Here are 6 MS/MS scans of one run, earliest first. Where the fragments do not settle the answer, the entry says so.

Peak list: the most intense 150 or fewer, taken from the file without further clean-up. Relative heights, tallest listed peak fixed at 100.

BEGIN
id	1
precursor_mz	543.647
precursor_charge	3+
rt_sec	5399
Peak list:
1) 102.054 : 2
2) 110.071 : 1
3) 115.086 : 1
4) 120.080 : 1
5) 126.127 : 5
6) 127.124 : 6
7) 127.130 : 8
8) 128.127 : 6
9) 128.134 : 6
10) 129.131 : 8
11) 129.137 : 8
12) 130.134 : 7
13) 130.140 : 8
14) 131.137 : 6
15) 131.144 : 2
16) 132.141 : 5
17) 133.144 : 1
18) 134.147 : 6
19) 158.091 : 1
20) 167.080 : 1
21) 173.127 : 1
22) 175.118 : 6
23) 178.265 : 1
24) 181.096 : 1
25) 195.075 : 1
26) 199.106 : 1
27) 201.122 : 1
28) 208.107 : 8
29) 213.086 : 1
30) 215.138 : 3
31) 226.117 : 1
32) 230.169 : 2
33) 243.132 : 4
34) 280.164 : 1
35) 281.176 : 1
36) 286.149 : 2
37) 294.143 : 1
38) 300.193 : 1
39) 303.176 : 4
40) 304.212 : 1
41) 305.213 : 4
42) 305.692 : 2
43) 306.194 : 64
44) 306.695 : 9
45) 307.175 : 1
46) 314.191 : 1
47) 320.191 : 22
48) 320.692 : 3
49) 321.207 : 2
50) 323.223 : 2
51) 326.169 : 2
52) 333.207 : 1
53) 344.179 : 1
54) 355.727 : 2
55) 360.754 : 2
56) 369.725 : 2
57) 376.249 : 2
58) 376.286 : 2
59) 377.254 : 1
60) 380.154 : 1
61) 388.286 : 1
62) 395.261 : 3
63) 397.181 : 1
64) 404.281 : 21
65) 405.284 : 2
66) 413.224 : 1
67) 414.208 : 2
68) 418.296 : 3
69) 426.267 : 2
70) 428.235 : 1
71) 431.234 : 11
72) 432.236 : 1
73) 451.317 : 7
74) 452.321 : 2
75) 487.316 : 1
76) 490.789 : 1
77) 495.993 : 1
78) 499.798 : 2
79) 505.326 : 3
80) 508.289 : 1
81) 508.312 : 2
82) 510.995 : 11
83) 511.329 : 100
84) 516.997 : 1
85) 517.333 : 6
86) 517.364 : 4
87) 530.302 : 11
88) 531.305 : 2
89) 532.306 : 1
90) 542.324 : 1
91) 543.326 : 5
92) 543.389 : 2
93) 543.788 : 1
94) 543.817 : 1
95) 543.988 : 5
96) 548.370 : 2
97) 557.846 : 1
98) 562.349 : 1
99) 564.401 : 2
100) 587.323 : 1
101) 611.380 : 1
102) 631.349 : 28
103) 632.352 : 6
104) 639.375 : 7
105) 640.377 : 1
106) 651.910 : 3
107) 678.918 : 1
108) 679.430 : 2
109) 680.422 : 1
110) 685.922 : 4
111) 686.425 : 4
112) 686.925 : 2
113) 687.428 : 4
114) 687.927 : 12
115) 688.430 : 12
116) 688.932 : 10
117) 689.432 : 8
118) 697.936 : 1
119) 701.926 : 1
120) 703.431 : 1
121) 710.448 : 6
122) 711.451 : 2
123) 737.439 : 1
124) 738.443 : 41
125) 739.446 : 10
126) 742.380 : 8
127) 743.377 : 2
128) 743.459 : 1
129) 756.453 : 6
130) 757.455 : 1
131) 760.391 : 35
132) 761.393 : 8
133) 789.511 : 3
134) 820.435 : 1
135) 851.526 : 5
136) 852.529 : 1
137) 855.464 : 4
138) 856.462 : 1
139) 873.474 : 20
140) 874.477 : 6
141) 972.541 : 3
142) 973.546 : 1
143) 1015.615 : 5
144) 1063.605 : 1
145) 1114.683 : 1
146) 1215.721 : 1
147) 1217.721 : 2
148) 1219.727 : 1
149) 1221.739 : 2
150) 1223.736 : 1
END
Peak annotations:
y1	175.118
y2	303.176
y3	431.234
y4	530.302
y5	631.349
y6	760.391
y7	873.474
y8	972.541
b1	404.281
b5	756.453
y1-NH3	158.091
y2-NH3	286.149
y3-H2O	413.224
y3-NH3	414.208
y5-H2O^2	307.175
y6-H2O	742.380
y7-H2O	855.464
y7-H2O^2	428.235
b4-H2O	639.375
b5-H2O	738.443
b6-H2O	851.526
a1	376.286
int LET-H2O	326.169
int LET	344.179
E immonium	102.054
whole tag	305.213
tag reporter	126.127
tag reporter	127.124
tag reporter	127.130
tag reporter	128.127
tag reporter	128.134
tag reporter	129.131
tag reporter	129.137
tag reporter	130.134
tag reporter	130.140
tag reporter	131.137
tag reporter	131.144
tag reporter	132.141
tag reporter	133.144
tag reporter	134.147
b1+i	405.284
y3+i	432.236
y4+i	531.305
y4+2i	532.306
y5+i	632.352
b4-H2O+i	640.377
b5-H2O+i	739.446
y6-H2O+i	743.377
b5+i	757.455
y6+i	761.393
b6-H2O+i	852.529
y7-H2O+i	856.462
y7+i	874.477
y8+i	973.546
Plausible peptides:
1. [TMTpro]-VS[Dehydrated]SPVLETVQQR [45%]
2. [TMTpro]-VSS[Dehydrated]PVLETVQQR [45%]

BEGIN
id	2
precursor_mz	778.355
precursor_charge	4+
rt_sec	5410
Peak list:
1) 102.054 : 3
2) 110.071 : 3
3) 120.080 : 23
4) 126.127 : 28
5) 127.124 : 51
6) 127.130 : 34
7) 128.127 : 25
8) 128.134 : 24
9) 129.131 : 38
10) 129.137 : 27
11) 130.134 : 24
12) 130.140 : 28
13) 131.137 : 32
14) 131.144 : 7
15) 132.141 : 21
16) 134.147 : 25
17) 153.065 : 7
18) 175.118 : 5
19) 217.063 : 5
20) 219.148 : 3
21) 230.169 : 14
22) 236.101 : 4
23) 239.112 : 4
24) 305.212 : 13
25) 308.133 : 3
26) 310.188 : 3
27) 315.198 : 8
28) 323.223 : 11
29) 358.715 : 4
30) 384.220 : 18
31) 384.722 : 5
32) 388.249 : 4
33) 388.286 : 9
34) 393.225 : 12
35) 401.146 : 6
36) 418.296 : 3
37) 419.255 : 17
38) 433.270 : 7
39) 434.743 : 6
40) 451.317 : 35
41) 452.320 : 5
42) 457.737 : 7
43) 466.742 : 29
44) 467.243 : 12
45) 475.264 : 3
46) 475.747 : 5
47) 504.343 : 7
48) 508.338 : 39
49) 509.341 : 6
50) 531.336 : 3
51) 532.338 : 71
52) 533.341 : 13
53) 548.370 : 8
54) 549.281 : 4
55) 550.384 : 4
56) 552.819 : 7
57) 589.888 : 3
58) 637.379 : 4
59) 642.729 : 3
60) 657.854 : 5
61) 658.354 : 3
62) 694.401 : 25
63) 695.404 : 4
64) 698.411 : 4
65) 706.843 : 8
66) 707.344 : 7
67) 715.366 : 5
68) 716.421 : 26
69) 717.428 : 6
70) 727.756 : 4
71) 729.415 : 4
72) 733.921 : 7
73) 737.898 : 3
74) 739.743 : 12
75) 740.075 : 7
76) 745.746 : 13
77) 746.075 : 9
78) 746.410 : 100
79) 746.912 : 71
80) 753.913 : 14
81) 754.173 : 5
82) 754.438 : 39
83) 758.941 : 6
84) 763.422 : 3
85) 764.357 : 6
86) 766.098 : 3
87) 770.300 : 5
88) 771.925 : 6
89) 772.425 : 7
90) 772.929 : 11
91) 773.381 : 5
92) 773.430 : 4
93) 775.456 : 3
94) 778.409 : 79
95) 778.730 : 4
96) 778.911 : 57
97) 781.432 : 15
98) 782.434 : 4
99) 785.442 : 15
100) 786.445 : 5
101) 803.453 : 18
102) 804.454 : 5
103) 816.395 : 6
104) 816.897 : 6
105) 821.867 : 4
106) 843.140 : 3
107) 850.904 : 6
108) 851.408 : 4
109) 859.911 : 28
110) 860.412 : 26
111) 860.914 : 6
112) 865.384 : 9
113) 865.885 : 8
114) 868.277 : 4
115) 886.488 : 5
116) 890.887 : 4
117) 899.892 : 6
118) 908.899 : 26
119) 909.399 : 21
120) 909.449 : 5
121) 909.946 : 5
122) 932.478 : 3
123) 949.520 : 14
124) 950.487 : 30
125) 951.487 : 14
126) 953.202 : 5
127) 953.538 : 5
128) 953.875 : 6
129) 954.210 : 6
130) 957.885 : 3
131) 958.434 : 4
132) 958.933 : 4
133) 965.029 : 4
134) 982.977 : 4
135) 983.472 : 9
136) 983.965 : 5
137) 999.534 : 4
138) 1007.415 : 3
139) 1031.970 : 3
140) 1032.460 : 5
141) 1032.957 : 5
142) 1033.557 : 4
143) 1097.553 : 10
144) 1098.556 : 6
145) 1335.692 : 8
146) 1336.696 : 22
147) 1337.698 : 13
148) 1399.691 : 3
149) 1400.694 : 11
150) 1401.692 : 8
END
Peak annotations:
y1	451.317
y2	508.338
y3	637.379
y4	694.401
y5	781.432
y7	949.520
y7^2	475.264
y15^2	957.885
y16^2	1007.415
b1	419.255
b2	532.338
b4	716.421
b5	803.453
b6	950.487
b7	1097.553
y3-H2O^2	310.188
y5-H2O	763.422
y11-H3PO4^2	706.843
y12-H3PO4^2	764.357
y13-H3PO4^2	821.867
y14-H3PO4^2	865.384
y15-H3PO4^2	908.899
y16-H3PO4^2	958.434
y17-H3PO4^2	1031.970
b4-H2O	698.411
b5-H2O	785.442
b6-CH4SO	886.488
b6-H2O	932.478
b7-CH4SO	1033.557
a2	504.343
a5	775.456
E immonium	102.054
F immonium	120.080
whole tag	305.212
tag reporter	126.127
tag reporter	127.124
tag reporter	127.130
tag reporter	128.127
tag reporter	128.134
tag reporter	129.131
tag reporter	129.137
tag reporter	130.134
tag reporter	130.140
tag reporter	131.137
tag reporter	131.144
tag reporter	132.141
tag reporter	134.147
y1+i	452.320
y2+i	509.341
b2+i	533.341
y4+i	695.404
y11-H3PO4^2+i	707.344
b4+i	717.428
y5+i	782.434
b5-H2O+i	786.445
b5+i	804.454
y14-H3PO4^2+i	865.885
y15-H3PO4^2+i	909.399
b6+i	951.487
y16-H3PO4^2+i	958.933
b7+i	1098.556
Plausible peptides:
1. [TMTpro]-NLPSSM[Oxidation]FVSSDDAS[Phospho]RS[Phospho]PASGEGK[TMTpro] [95%]
PTMs: a TMTpro tag on the N-terminus, oxidation on M6, phosphorylation on S14, phosphorylation on S16 and a TMTpro tag on K23
Molecular formula: C111[13C]14H204N30[15N]4O51P2S
Intensity explained: 50%

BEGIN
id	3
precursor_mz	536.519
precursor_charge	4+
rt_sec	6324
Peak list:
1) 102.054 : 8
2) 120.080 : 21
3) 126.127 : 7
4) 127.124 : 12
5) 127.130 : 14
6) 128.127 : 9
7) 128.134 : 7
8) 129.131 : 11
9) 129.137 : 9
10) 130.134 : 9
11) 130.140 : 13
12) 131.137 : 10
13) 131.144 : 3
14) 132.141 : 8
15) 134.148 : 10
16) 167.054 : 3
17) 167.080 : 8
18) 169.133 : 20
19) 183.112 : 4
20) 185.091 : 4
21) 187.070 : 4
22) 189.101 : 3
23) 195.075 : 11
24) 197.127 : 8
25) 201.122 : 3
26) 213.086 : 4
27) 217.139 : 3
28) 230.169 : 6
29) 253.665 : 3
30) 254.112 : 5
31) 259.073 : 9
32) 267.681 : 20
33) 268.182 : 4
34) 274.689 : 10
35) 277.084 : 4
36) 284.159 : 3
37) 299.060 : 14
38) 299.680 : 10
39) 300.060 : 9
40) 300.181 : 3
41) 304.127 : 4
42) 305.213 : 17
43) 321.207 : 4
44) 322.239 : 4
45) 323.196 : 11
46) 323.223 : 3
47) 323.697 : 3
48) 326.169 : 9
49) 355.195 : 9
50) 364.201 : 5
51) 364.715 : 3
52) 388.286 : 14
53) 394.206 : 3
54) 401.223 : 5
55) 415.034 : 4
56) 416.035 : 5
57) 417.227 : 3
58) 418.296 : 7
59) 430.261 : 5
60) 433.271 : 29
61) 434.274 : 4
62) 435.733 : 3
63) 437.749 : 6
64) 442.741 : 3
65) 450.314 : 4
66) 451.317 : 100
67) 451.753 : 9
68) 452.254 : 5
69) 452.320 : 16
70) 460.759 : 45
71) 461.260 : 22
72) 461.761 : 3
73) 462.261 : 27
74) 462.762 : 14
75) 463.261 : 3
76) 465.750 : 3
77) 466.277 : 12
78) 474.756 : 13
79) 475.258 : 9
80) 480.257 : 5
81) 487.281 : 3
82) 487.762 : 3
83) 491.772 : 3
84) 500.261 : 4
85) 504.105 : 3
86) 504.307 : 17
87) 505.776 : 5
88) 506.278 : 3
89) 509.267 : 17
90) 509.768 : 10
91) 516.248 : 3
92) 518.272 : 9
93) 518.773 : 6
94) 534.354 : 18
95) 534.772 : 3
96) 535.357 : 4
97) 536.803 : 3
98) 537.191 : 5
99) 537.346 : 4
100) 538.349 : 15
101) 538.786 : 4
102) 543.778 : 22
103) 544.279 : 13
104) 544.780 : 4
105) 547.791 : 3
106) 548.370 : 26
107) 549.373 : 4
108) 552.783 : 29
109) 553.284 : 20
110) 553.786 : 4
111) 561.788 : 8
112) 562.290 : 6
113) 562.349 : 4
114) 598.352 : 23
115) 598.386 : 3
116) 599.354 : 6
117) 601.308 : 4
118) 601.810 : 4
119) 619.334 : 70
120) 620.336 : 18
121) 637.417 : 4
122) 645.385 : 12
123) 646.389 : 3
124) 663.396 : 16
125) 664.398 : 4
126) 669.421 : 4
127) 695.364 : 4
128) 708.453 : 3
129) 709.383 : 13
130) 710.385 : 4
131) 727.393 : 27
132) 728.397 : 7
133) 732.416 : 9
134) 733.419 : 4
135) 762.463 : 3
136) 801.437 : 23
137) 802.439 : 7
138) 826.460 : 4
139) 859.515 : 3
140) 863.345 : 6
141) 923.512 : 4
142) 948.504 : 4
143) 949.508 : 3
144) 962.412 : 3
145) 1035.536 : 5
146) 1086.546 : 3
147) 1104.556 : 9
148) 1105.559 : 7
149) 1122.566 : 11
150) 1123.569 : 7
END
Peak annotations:
y1	451.317
y2	598.352
y2^2	299.680
y3	727.393
y3^2	364.201
y4	826.460
y5	923.512
y5^2	462.261
y6^2	505.776
b1	433.271
b2	504.307
b3	619.334
b4	732.416
y2-CH4SO	534.354
y2-CH4SO^2	267.681
y3-CH4SO	663.396
y3-H2O	709.383
y3-H2O^2	355.195
y4-CH4SO	762.463
y5-CH4SO	859.515
y5-CH4SO^2	430.261
b2-NH3	487.281
b5-H3PO4	801.437
b6-H3PO4	948.504
b7-H3PO4	1035.536
b8-H3PO4	1122.566
int SP-H2O	167.080
int PV-CO	169.133
int SP	185.091
int AD	187.070
int PV	197.127
int EM[Oxidation]-H2O	259.073
int EM[Oxidation]	277.084
int SPV	284.159
int PVE	326.169
E immonium	102.054
F immonium	120.080
whole tag	305.213
tag reporter	126.127
tag reporter	127.124
tag reporter	127.130
tag reporter	128.127
tag reporter	128.134
tag reporter	129.131
tag reporter	129.137
tag reporter	130.134
tag reporter	130.140
tag reporter	131.137
tag reporter	131.144
tag reporter	132.141
tag reporter	134.148
y2-CH4SO^2+i	268.182
y2^2+i	300.181
b1+i	434.274
y1+i	452.320
y5^2+i	462.762
y5^2+2i	463.261
y6^2+i	506.278
y2-CH4SO+i	535.357
y2+i	599.354
b3+i	620.336
y3-CH4SO+i	664.398
y3-H2O+i	710.385
y3+i	728.397
b4+i	733.419
b5-H3PO4+i	802.439
b6-H3PO4+i	949.508
b8-H3PO4+i	1123.569
Plausible peptides:
1. [TMTpro]-QADLS[Phospho]FSSPVEM[Oxidation]K[TMTpro] [99%]
PTMs: a TMTpro tag on the N-terminus, phosphorylation on S5, oxidation on M12 and a TMTpro tag on K13
Molecular formula: C78[13C]14H150N17[15N]4O32PS
Intensity explained: 58%
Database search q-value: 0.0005

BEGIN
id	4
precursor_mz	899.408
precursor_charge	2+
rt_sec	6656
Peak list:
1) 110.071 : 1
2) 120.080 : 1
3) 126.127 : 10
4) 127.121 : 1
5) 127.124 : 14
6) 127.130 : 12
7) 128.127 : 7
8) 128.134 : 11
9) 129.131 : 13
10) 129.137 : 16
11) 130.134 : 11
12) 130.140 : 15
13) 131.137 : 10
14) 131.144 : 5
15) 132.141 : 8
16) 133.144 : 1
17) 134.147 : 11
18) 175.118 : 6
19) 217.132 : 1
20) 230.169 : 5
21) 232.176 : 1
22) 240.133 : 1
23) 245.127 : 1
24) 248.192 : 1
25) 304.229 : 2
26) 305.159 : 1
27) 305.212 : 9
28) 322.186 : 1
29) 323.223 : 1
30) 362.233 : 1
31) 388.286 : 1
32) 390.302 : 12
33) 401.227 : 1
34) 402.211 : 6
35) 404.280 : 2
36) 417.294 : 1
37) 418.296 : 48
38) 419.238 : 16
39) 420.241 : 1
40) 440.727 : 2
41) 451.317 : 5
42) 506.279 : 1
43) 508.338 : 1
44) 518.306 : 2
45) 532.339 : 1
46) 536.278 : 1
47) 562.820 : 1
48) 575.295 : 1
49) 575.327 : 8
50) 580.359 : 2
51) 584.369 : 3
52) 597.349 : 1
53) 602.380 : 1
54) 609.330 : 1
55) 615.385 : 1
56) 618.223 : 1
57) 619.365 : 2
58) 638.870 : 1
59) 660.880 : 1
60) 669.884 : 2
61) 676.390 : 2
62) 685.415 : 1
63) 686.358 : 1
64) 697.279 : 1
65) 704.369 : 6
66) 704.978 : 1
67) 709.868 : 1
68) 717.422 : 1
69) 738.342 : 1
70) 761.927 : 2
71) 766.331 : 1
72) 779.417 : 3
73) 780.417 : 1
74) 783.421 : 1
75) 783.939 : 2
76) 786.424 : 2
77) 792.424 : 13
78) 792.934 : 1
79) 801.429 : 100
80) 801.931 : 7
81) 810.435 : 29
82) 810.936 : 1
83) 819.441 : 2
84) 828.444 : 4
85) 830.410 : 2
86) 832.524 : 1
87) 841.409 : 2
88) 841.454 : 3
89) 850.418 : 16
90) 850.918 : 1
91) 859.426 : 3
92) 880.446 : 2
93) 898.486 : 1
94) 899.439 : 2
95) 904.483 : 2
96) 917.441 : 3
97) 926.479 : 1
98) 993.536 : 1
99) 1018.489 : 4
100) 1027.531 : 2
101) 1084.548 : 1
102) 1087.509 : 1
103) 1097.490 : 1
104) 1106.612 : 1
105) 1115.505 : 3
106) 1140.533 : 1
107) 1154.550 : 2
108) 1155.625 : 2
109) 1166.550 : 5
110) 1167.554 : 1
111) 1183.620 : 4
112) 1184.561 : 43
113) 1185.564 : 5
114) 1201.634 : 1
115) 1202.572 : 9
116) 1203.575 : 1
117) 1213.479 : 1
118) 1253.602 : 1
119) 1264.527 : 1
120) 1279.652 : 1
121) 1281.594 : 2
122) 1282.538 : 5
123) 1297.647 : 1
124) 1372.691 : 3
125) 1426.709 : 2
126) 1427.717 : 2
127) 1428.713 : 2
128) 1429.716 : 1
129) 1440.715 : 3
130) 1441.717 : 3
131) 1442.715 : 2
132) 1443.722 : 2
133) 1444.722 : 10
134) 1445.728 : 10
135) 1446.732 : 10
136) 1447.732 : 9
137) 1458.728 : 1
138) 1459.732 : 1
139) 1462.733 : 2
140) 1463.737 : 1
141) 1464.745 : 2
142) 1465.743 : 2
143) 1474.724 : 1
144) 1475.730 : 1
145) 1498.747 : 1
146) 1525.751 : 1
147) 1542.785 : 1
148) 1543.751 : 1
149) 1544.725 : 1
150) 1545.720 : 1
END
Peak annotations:
y1	175.118
y2	322.186
y3	419.238
y4	518.306
y5	575.327
y6	704.369
b1	418.296
y2-NH3	305.159
y3-H2O	401.227
y3-NH3	402.211
y6-H2O	686.358
y8-H3PO4	830.410
y9-H3PO4	917.441
y10-H3PO4	1018.489
y12-H3PO4	1282.538
b3-H3PO4	584.369
b4-H3PO4	685.415
b10-H3PO4	1281.594
a1	390.302
precursor-H3PO4^2	850.418
F immonium	120.080
whole tag	305.212
tag reporter	126.127
tag reporter	127.121
tag reporter	127.124
tag reporter	127.130
tag reporter	128.127
tag reporter	128.134
tag reporter	129.131
tag reporter	129.137
tag reporter	130.134
tag reporter	130.140
tag reporter	131.137
tag reporter	131.144
tag reporter	132.141
tag reporter	133.144
tag reporter	134.147
y3+i	420.241
precursor-H3PO4^2+i	850.918
Plausible peptides:
1. [TMTpro]-LPS[Phospho]TSGS[Phospho]EGVPFR [75%]
2. [TMTpro]-LPS[Phospho]TS[Phospho]GSEGVPFR [20%]

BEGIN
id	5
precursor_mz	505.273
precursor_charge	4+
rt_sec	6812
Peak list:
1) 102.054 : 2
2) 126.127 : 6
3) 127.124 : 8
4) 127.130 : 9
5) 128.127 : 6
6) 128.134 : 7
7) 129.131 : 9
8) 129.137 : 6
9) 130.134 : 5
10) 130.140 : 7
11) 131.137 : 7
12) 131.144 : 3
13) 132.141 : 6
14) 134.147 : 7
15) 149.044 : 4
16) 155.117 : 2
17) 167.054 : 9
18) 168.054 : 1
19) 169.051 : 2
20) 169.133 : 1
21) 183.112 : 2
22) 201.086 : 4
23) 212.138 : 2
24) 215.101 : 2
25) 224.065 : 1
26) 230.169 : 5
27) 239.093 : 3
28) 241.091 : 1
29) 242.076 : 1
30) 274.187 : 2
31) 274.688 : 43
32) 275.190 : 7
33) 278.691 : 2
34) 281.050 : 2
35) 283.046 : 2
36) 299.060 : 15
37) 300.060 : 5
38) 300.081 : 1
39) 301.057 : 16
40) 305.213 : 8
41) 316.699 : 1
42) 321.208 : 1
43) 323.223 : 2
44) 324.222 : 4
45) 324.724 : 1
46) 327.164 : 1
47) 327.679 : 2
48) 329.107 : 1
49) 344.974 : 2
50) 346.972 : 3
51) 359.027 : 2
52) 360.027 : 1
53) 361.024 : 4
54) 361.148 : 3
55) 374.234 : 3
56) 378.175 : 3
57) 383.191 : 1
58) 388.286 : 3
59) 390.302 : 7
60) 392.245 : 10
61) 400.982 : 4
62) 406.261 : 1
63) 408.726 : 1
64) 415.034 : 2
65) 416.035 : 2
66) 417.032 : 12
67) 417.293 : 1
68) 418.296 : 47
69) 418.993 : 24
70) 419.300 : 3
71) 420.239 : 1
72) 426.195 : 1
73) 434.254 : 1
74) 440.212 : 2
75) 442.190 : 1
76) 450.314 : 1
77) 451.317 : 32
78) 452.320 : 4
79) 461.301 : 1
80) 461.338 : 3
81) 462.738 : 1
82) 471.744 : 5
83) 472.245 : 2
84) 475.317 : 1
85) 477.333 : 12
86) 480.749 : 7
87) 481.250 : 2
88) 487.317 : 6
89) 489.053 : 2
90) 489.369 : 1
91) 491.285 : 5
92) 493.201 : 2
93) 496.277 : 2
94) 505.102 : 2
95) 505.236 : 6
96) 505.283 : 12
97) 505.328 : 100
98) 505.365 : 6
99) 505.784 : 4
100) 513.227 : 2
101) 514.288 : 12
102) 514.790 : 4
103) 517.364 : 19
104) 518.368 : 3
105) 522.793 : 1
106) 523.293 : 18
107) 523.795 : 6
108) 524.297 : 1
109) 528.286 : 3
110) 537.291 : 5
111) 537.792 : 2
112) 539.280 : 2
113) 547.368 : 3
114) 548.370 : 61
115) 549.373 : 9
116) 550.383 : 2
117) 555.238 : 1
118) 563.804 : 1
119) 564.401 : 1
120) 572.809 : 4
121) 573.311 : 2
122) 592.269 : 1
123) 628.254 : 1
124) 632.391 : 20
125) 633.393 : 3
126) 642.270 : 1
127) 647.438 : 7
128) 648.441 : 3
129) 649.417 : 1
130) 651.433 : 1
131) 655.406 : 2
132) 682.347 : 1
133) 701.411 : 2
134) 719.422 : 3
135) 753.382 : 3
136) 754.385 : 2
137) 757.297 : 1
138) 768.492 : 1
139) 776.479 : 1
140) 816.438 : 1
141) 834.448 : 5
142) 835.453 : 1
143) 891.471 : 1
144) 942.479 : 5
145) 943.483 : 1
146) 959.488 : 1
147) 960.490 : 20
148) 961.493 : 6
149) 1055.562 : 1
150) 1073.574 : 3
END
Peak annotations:
y1	451.317
y2	548.370
y2^2	274.688
y3	647.438
y3^2	324.222
y4	776.479
b1	418.296
b2	517.364
b3	632.391
b4	719.422
b5	834.448
b6	891.471
b4-H2O	701.411
b5-H2O	816.438
b7-H3PO4	960.490
b8-H3PO4	1073.574
a1	390.302
a2	489.369
int AE	201.086
int VD	215.101
E immonium	102.054
whole tag	305.213
tag reporter	126.127
tag reporter	127.124
tag reporter	127.130
tag reporter	128.127
tag reporter	128.134
tag reporter	129.131
tag reporter	129.137
tag reporter	130.134
tag reporter	130.140
tag reporter	131.137
tag reporter	131.144
tag reporter	132.141
tag reporter	134.147
y2^2+i	275.190
y3^2+i	324.724
b1+i	419.300
y1+i	452.320
b2+i	518.368
y2+i	549.373
b3+i	633.393
y3+i	648.441
b5+i	835.453
b7-H3PO4+i	961.493
Plausible peptides:
1. [TMTpro]-LVDSDGS[Phospho]LAEVPK[TMTpro] [98%]
PTMs: a TMTpro tag on the N-terminus, phosphorylation on S7 and a TMTpro tag on K13
Molecular formula: C73[13C]14H147N16[15N]4O31P
Intensity explained: 48%
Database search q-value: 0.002

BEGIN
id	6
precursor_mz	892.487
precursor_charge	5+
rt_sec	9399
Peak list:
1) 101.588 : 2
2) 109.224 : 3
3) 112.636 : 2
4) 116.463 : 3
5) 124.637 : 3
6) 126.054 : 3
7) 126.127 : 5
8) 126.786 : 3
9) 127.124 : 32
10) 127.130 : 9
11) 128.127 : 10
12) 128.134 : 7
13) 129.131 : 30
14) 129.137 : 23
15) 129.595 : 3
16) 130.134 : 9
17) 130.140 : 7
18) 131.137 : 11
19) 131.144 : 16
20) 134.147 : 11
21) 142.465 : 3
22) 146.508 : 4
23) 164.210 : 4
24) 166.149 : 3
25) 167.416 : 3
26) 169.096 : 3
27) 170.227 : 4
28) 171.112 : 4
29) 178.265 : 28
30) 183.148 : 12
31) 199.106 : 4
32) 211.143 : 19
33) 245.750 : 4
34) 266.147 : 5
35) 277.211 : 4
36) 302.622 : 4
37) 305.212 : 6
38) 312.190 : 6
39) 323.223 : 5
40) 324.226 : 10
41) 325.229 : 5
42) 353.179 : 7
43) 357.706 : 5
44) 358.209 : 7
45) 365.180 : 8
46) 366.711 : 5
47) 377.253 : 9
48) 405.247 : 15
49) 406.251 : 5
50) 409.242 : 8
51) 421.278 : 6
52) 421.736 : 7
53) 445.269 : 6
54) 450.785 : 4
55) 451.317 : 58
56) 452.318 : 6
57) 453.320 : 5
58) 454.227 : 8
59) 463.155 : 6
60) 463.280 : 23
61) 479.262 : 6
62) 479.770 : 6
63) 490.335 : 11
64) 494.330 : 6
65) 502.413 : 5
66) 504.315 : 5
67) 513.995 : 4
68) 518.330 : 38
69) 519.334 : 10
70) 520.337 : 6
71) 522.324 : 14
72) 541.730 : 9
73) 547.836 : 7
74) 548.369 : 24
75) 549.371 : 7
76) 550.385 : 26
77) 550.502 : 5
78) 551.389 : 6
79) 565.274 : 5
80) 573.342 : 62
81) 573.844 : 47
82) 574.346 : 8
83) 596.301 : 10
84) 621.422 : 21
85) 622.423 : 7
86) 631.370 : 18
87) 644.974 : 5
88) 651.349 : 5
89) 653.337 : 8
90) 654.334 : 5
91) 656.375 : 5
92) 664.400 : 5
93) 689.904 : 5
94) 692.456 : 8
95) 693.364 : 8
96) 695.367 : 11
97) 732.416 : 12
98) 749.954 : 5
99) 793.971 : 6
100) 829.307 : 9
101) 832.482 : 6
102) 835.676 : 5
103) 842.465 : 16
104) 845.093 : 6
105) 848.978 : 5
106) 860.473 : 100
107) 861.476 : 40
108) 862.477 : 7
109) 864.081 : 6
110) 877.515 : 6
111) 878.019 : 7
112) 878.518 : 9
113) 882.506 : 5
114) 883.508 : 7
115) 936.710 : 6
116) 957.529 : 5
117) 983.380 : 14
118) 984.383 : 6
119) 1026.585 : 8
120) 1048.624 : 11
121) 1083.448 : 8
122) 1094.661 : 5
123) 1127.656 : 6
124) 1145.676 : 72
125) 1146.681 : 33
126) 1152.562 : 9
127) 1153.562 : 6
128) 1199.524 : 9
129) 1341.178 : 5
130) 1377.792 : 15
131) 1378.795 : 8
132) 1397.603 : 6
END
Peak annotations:
y1	451.317
y2	550.385
y3	621.422
y4	692.456
y8	1048.624
y9	1145.676
y9^2	573.342
b2	463.280
b4	631.370
b5	732.416
b6	860.473
b7	957.529
b11	1377.792
y9-H2O	1127.656
b2-H2O	445.269
b6-H2O	842.465
a6	832.482
int PA	169.096
int AV	171.112
int PL-CO	183.148
int PT	199.106
int PL	211.143
int TPL	312.190
int PLL	324.226
int PPSA	353.179
int PPPL	405.247
int PTPL	409.242
int PPLL	421.278
int PPSAT	454.227
int PPST[Phospho]	463.155
int PPPLL	518.330
int PTPLL	522.324
whole tag	305.212
tag reporter	126.127
tag reporter	127.124
tag reporter	127.130
tag reporter	128.127
tag reporter	128.134
tag reporter	129.131
tag reporter	129.137
tag reporter	130.134
tag reporter	130.140
tag reporter	131.137
tag reporter	131.144
tag reporter	134.147
int PLL+i	325.229
int PPPL+i	406.251
y1+i	452.318
int PPPLL+i	519.334
int PPPLL+2i	520.337
y2+i	551.389
y9^2+i	573.844
y9^2+2i	574.346
y3+i	622.423
b6+i	861.476
b6+2i	862.477
y9+i	1146.681
b11+i	1378.795
Plausible peptides:
1. [TMTpro]-ASPATQPPPLLPPST[Phospho]PGPDATVVGSAPTPLLPPSATAAVK[TMTpro] as its M+1 isotope [35%]
2. [TMTpro]-ASPATQPPPLLPPSTPGPDATVVGSAPT[Phospho]PLLPPSATAAVK[TMTpro] as its M+1 isotope [25%]
3. [TMTpro]-ASPATQPPPLLPPS[Phospho]TPGPDATVVGSAPTPLLPPSATAAVK[TMTpro] as its M+1 isotope [15%]
4. [TMTpro]-ASPATQPPPLLPPSTPGPDATVVGS[Phospho]APTPLLPPSATAAVK[TMTpro] as its M+1 isotope [10%]

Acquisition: Phosphoproteomics runs (pSer/pThr/pTyr) of TMT-labelled multiplexed samples, acquired in several TMT batches, each fractionated before LC-MS. Experimental condition: fraction: 6. Protein digestion was performed with trypsin. Fragmentation used: HCD.